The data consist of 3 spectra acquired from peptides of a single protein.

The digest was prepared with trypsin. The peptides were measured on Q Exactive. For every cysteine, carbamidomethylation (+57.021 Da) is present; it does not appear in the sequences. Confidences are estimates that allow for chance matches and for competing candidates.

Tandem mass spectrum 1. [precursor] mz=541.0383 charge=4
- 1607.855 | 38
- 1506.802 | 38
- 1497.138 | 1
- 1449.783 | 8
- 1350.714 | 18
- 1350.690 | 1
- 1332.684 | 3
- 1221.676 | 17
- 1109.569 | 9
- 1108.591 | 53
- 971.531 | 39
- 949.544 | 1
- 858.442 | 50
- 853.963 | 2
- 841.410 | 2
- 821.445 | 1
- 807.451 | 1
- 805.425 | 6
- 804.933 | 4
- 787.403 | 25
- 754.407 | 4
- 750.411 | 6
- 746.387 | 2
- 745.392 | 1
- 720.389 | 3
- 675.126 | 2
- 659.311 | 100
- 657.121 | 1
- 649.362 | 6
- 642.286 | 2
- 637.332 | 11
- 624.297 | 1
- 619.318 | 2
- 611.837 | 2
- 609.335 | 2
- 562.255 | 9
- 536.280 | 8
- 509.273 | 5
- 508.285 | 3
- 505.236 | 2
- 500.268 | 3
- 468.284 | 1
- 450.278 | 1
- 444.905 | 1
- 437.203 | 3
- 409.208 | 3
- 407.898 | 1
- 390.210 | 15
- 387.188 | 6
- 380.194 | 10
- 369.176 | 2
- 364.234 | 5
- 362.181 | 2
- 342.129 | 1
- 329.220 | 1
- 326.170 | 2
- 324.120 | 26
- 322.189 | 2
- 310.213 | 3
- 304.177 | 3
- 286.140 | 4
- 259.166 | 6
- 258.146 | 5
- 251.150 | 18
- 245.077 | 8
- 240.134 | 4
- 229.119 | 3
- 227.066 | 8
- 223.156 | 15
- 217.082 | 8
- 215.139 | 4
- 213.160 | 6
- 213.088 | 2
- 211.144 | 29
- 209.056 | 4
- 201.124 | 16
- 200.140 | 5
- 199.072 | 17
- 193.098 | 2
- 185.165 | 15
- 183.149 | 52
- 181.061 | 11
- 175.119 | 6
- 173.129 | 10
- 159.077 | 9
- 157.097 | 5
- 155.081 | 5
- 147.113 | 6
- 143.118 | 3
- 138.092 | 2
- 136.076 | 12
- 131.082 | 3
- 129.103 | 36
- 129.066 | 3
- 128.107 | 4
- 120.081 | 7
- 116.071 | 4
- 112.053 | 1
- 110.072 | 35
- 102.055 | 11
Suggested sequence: EDPLVTGVELHIAKPGDNTR (confidence 99%)
Ions assigned: a1 at 102.06, immonium H at 110.07, internal GV-CO at 129.10, internal TG-CO at 131.08, internal PG at 155.08, internal GV at 157.10, internal TG at 159.08, internal VT-CO at 173.13, y1 at 175.12, internal PL-CO at 183.15, internal LV-CO at 185.17, internal AK at 200.14, internal VT at 201.12, internal PL at 211.14, internal DP at 213.09, internal LV at 213.16, a2 at 217.08, internal LH-CO at 223.16, b2-H2O at 227.07, internal VE at 229.12, internal VTG-H2O at 240.13, b2 at 245.08, internal LH at 251.15, internal VTG at 258.15, internal GVE at 286.14, internal PLV at 310.21, internal HIA at 322.19, b3-H2O at 324.12, internal DPL at 326.17, b3 at 342.13, internal ELH-H2O at 362.18, internal LHI at 364.23, internal ELH at 380.19, internal TGVE at 387.19, y3 at 390.21, y11+++ at 407.90, b4-H2O at 437.20, internal PLVTG at 468.28, y4 at 505.24, y5 at 562.26, y6-NH3 at 642.29, y6 at 659.31, y14-NH3++ at 745.39, y7 at 787.40, y8-NH3 at 841.41, y16++ at 853.96, y8 at 858.44, y9 at 971.53, y10 at 1108.59, y11 at 1221.68, y12 at 1350.71, y13 at 1449.78, y14 at 1506.80, y15 at 1607.86

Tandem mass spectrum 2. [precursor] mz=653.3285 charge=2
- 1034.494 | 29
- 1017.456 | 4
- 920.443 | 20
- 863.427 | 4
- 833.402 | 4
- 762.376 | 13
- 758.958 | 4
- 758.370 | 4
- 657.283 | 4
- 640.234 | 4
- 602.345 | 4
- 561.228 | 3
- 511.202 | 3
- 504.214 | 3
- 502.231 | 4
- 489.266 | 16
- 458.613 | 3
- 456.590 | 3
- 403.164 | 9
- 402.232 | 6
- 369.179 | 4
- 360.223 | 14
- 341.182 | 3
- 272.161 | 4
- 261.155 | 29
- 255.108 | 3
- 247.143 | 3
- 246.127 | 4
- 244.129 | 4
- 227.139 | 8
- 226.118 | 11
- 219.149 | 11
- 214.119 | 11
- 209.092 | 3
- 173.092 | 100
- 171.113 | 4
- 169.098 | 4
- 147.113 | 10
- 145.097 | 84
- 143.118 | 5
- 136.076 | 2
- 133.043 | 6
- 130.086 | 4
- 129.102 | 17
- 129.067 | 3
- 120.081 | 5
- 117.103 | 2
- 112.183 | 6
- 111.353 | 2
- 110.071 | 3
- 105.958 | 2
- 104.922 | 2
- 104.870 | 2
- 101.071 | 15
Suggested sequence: TAVNGTCLEVNK (confidence 99%)
Ions assigned: y1-H2O at 129.10, y1-NH3 at 130.09, immonium C(cam) at 133.04, internal AV-CO at 143.12, a2 at 145.10, y1 at 147.11, internal AV at 171.11, b2 at 173.09, internal VN at 214.12, y2-NH3 at 244.13, y2 at 261.16, b3 at 272.16, y3 at 360.22, b4-NH3 at 369.18, internal CLE at 403.16, y4 at 489.27, internal CLEV at 502.23, internal TCLE at 504.21, y5 at 602.35, y6 at 762.38, y7 at 863.43, y8 at 920.44, y9-NH3 at 1017.46, y9 at 1034.49

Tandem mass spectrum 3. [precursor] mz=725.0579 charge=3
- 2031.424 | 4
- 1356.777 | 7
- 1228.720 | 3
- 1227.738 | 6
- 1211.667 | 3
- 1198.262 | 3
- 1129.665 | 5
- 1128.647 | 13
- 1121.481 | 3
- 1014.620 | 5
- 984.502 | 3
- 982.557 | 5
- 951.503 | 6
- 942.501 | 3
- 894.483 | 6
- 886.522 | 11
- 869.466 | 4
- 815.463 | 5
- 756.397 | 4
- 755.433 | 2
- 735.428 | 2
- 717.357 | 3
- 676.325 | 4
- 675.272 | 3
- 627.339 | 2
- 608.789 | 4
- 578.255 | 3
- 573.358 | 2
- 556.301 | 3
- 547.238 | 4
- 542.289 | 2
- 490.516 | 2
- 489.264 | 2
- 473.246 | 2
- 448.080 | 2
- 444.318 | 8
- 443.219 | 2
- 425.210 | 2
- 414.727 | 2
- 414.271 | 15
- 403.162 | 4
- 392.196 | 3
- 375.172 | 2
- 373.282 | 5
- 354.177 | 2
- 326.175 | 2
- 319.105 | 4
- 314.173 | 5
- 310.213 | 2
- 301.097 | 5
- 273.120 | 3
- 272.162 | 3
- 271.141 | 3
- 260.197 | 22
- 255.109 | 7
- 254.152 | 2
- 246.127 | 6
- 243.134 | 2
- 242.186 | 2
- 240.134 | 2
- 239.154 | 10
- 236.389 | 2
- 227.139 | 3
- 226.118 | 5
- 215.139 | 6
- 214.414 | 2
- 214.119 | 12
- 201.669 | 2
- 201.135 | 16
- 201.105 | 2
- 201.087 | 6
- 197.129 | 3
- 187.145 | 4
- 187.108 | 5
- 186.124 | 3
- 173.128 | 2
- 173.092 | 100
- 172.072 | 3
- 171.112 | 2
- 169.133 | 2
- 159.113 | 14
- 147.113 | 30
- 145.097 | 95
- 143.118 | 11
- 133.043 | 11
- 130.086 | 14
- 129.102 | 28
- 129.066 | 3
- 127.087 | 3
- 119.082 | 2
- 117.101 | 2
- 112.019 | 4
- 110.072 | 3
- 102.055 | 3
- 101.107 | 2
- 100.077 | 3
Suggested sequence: TAVNGTCLEVNKAELEALIK (confidence 99%)
Ions assigned: immonium K at 101.11, immonium E at 102.06, y1-H2O at 129.10, y1-NH3 at 130.09, immonium C(cam) at 133.04, internal AV-CO at 143.12, a2 at 145.10, y1 at 147.11, internal AV at 171.11, internal NG at 172.07, b2 at 173.09, internal VN-CO at 186.12, y3++ at 187.15, internal AE at 201.09, internal VN at 214.12, internal LE-CO at 215.14, y2-H2O at 242.19, internal LE at 243.13, b3-H2O at 254.15, internal NGT-H2O at 255.11, y2 at 260.20, internal VNG at 271.14, b3 at 272.16, internal NGT at 273.12, internal GTC-H2O at 301.10, internal AEL at 314.17, internal GTC at 319.11, y3 at 373.28, internal TCL at 375.17, internal CLE at 403.16, b5-H2O at 425.21, b5 at 443.22, y4 at 444.32, y5 at 573.36, y13++ at 735.43, y8 at 886.52, y16++ at 894.48, y17-H2O++ at 942.50, y17++ at 951.50, y9 at 1014.62, y10 at 1128.65, y11 at 1227.74, y12 at 1356.78

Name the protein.
Glycine reductase complex proprotein GrdE2 (grdE-2, S6A1E5, Treponema pedis).

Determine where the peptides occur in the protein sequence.
TAVNGTCLEVNK (7-18), TAVNGTCLEVNKAELEALIK (7-26), EDPLVTGVELHIAKPGDNTR (27-46).

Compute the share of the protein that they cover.
The sequence coverage is 40 of 417 residues, equal to 10%.